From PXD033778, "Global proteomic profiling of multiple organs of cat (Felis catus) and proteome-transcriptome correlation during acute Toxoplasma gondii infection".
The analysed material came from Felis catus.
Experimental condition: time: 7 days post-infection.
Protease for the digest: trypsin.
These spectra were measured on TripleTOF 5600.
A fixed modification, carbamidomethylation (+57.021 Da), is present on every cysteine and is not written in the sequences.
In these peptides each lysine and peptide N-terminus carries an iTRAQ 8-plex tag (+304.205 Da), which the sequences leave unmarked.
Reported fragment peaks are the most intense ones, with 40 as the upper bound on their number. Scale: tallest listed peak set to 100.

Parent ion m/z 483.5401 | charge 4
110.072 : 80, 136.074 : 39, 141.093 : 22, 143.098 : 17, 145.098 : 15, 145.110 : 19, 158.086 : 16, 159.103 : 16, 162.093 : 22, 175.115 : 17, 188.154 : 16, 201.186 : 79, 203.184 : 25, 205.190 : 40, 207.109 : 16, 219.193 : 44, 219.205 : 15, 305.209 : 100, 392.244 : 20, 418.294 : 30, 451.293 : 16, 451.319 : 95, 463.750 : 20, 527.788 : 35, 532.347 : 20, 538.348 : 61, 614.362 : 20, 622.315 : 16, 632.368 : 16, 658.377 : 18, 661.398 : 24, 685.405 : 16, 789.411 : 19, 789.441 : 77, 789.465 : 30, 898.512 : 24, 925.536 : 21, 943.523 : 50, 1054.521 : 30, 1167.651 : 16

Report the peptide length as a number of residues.
11 amino acid residues.

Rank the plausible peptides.
LNEQHQLILSK - 0.99

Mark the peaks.
ion	m/z
H immonium	110.072
b1+	418.294
y1+	451.319
b5++	463.750
b6++	527.788
b2+	532.347
y2+	538.348
b4+	789.441
b7+	1167.651

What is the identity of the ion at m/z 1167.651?
m/z 1167.651 = b7+; the first 7 residues (LNEQHQL), charge 1+.

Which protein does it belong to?
Arf-GAP domain-containing protein (SMAP1, A0ABI7XU89), residues 13 to 23.

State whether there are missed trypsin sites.
No.